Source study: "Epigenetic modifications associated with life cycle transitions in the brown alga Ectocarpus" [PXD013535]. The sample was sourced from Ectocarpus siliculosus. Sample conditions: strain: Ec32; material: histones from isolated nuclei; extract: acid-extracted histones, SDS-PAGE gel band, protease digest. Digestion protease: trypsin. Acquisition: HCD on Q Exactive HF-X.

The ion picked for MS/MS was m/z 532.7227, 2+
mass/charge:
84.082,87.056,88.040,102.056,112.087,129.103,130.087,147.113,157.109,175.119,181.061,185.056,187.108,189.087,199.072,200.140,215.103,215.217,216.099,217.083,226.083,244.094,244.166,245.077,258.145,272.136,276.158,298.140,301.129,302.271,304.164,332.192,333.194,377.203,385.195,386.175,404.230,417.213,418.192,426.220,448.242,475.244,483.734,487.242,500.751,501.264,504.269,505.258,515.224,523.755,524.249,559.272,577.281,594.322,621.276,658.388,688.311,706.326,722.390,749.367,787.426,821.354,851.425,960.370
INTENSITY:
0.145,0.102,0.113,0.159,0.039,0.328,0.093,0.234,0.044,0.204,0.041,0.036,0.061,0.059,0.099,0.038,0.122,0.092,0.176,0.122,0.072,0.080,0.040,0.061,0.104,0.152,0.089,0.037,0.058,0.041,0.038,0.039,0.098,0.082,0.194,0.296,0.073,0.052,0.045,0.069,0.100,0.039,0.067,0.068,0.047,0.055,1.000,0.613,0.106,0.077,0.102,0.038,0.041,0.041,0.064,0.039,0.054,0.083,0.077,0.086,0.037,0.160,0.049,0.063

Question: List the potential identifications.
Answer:
  NEDEEATEK, confident, 99%

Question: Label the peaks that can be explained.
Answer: imm. K-NH3 (84.082), a1+ (87.056), imm. D (88.040), imm. E (102.056), y1-H2O+ (129.103), y1-NH3+ (130.087), y1+ (147.113), a2+ (216.099), b2-H2O+ (226.083), b2+ (244.094), y2-H2O+ (258.145), y2+ (276.158), y3+ (377.203), y4+ (448.242), y5-H2O+ (559.272), y5+ (577.281), y6-H2O+ (688.311), y6+ (706.326), y7+ (821.354)

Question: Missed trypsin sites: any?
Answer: Missed cleavages: none.

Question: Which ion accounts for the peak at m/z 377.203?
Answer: m/z: 377.203 | Ion: y3+ | Description: the last 3 residues (TEK), charge 1+

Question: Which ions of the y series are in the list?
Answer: y1, y2, y3, y4, y5, y6 and y7.